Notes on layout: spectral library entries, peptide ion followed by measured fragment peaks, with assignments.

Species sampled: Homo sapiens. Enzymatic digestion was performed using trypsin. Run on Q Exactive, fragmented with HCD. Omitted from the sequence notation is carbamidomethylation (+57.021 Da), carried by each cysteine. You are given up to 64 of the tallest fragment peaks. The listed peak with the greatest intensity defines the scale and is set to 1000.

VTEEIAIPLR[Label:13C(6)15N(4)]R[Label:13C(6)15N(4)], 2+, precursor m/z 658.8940
101.0713  105
102.0552  121 [immonium E]
110.0716  97
119.0816  78
120.0808  282
120.0950  85
129.0660  91
129.1019  127
133.0432  70
136.0755  131
137.1033  75
137.1164  163
147.1126  66
155.1271  297
159.0919  100
171.0764  72
173.1283  178 [a2]
183.1128  169 [b2-H2O]
185.1271  495 [y1]
187.1080  37
196.1445  80
197.1285  117
200.1390  141
201.1239  133 [b2]
214.1558  128
215.1395  104
217.1336  205
231.0971  106
233.1643  109
234.0911  41
242.1496  69
244.0750  92
245.1273  180
256.1652  106
259.0934  40
261.1602  69
262.0858  88
283.1434  42
302.1949  116
312.1545  101 [b3-H2O]
360.1399  137 [internal-TEE]
381.2357  39
398.2443  99
399.2475  1000
429.7927  105 [y7^2]
459.2056  128 [b4]
494.3141  67 [y8^2]
498.3557  37
543.3494  165
558.8340  81 [y9^2]
561.3722  208 [y4]
596.4735  106
609.3590  112 [y10^2]
656.4316  71
674.4580  37 [y5]
727.4727  113
745.4910  128 [y6]
772.3808  155
840.5554  73
842.4800  74
942.4812  108
1055.5667  81
1072.5863  89
1073.5834  101
Estimated confidence: 0.99

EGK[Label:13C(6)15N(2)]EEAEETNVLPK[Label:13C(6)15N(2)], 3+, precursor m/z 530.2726
101.0711  68
102.0552  692 [a1]
108.1181  39
110.0713  48
120.0806  47
129.1021  127
130.0495  145
136.0756  51
137.1034  125
137.1161  500 [y1-H2O]
147.1124  39
155.1266  276 [y1]
185.0919  39
186.1230  84 [internal-NV-CO]
194.1374  49 [internal-GK[Label:13C(6)15N(2)]]
195.0760  45
201.0863  51 [internal-EA]
201.1257  41
204.1334  45
211.1072  48
211.6411  127
213.0863  54
214.1173  61 [internal-NV]
216.0974  155 [internal-TN]
234.1514  102
234.1725  124
241.0810  123 [internal-EE-H2O]
251.1775  45
252.1789  1000 [y2]
259.0912  59 [internal-EE]
275.6707  60
289.6678  37
305.1687  59 [b3-H2O]
315.1650  170 [internal-TNV]
327.1292  46 [internal-ETN-H2O]
330.1287  38 [internal-EEA]
345.1398  40 [internal-ETN]
365.2625  234 [y3]
376.2061  52
398.2010  64
416.2007  203
426.1995  62
434.2113  185 [b4-H2O]
444.2064  64 [internal-ETNV]
464.3298  72 [y4]
487.2360  54
505.2448  48
508.1956  38
537.2284  41
545.2417  127
563.2537  228
578.3737  77 [y5]
581.2581  45 [b5]
598.2665  38
606.2928  46
616.2788  72
634.2892  200 [b6-H2O]
652.2991  40 [b6]
679.4219  159 [y6]
734.3542  39
745.3189  43
763.3295  58 [b7-H2O]
790.4486  39 [y7-H2O]
808.4623  93 [y7]
Estimated confidence: 0.99

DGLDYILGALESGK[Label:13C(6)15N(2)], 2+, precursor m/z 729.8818
120.0809  212
136.0755  261 [immonium Y]
137.1035  52
137.1163  213 [y1-H2O]
143.1177  69 [internal-GL-CO]
145.0603  71 [a2]
155.1269  94 [y1]
171.1125  116 [internal-GL]
173.0553  155 [b2]
173.1282  52
212.1476  158 [y2]
229.1178  130 [internal-LD]
231.1125  63
240.1346  88
241.1179  66
242.1495  183 [internal-LGA]
243.1335  108 [internal-LE]
249.1227  116
249.1597  125 [internal-YI-CO]
251.1019  168 [internal-DY-CO]
258.1438  204 [a3]
263.1019  54
268.1278  82 [b3-H2O]
277.1541  97 [internal-YI]
279.0968  230 [internal-DY]
286.1395  475 [b3]
291.0974  153
299.1796  624 [y3]
327.2380  72
347.1581  96
355.2335  77 [internal-ILGA]
371.1921  108 [internal-GALE]
376.1849  89
383.1555  116 [b4-H2O]
392.1810  163 [internal-LDY]
401.1656  501 [b4]
404.1819  103
410.2127  177 [y4-H2O]
428.2219  336 [y4]
449.1957  85
451.1444  91
469.2281  142
484.2751  57
518.2224  65
519.2098  139
536.2338  183 [a5]
541.3054  306 [y5]
546.2184  76 [b5-H2O]
564.2287  264 [b5]
612.3415  178 [y6]
632.2941  64
633.3142  64
649.3112  54
668.3622  52
669.3635  1000 [y7]
677.3098  80 [b6]
764.4324  52 [y8-H2O]
769.3682  178
781.4457  85
782.4473  965 [y8]
895.5324  417 [y9]
976.5088  70
1058.5874  185 [y10]
1173.6173  167 [y11]
Estimated confidence: 0.99

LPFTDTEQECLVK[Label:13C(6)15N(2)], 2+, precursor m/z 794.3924
101.0712  77 [immonium Q]
102.0552  83 [immonium E]
110.0712  114
120.0809  571 [immonium F]
129.1021  165
133.0428  93 [immonium C(cam)]
136.0755  101
137.1032  159
137.1161  293 [y1-H2O]
147.1123  41
155.1269  335 [y1]
167.0925  1000
176.1063  65
183.1488  420 [a2]
185.1270  130
199.1803  127
201.1234  67
211.1436  350 [b2]
212.1031  76
215.1380  74
217.0815  42
217.1332  631
227.1754  74
245.1279  337
254.1231  41
254.1945  136 [y2]
258.1072  39
274.1204  70
282.1190  353
284.1240  77
342.2020  43
346.1756  113 [internal-PFT]
358.2130  75 [b3]
367.2781  69 [y3]
388.1605  207
397.2082  41
411.2214  95
461.2018  111 [internal-PFTD]
482.2339  98
527.3080  179 [y4]
531.7937  94
583.3012  40
595.3176  73
656.3482  73 [y5]
728.8434  127 [y12-H2O^2]
737.8505  151 [y12^2]
776.4180  89
784.4124  127 [y6]
785.4390  237
892.5279  211
893.5186  77
913.4387  86 [y7]
993.5685  180
1014.5020  189 [y8]
1062.5894  254
1063.5671  78
1106.6425  113
1129.5243  227 [y9]
1230.5696  416 [y10]
1306.7817  147
1307.7460  91
1377.6433  234 [y11]
1378.6261  148
1393.7961  240
Estimated confidence: 0.99

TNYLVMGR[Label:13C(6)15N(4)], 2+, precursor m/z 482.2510
101.0713  102
102.0554  58
104.0531  69 [immonium M]
110.0717  69
113.0348  125
120.0810  277
120.0943  81
122.0975  58
129.0659  350
129.1022  135
130.0861  58
136.0756  697 [immonium Y]
137.1163  135
147.1126  157
167.1035  145
171.0759  162
172.0709  83
173.1286  116
175.1191  118
179.1188  66
181.0604  137
185.1271  451 [y1]
185.1642  134 [internal-LV-CO]
188.1028  104 [a2]
198.0871  68 [b2-H2O]
199.0711  151 [b2-NH3]
199.1072  95
199.1802  784
201.1235  73
203.1203  92
213.1595  98 [internal-LV]
216.0976  992 [b2]
224.1242  220
227.1026  141
227.1748  197
235.1440  123
242.1481  152 [y2]
246.1266  58
249.1596  190 [internal-YL-CO]
250.1182  93
258.1444  61
263.1387  101
276.1563  91
277.1545  204 [internal-YL]
309.2012  126
322.1875  85
334.1388  394
355.1632  246
362.1358  59 [b3-NH3]
373.2096  717
376.2233  76 [internal-YLV]
379.1603  143 [b3]
413.2363  63
447.2230  164
454.2332  59
471.2603  70
472.2568  1000 [y4]
474.2551  309
573.3273  83
584.3391  65
585.3405  781 [y5]
736.3844  310
748.4026  757 [y6]
849.4689  72
Estimated confidence: 0.99